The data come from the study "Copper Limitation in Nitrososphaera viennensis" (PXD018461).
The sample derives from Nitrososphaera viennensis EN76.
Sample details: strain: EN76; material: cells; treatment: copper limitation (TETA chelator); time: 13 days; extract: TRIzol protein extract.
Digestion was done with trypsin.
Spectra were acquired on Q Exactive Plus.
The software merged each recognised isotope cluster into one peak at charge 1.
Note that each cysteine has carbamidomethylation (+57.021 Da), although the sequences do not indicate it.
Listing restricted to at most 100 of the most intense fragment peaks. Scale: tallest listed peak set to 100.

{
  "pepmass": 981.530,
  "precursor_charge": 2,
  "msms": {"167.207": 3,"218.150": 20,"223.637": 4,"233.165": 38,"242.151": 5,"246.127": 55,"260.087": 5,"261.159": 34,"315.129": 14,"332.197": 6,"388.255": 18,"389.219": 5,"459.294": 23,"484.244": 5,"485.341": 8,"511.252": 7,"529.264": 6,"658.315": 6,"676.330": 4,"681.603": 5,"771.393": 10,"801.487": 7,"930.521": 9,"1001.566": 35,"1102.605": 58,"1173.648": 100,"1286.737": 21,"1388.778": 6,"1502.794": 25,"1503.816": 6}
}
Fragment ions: 218.150 is y2, 233.165 is a2, 242.151 is int LQ, 261.159 is b2, 315.129 is int AGAD, 332.197 is b3, 388.255 is y4, 389.219 is b4, 459.294 is y5, 658.315 is b7-18, 676.330 is b7, 771.393 is b8-18, 801.487 is y8, 930.521 is y9, 1001.566 is y10, 1102.605 is y11, 1173.648 is y12, 1286.737 is y13, 1502.794 is y15
Top candidate: LFAGADTLATAETLQAGIAK, probability 99%
Modified residues: none
Monoisotopic mass: 1961.0470 Da
Backbone bonds with an ion: 13 of 19
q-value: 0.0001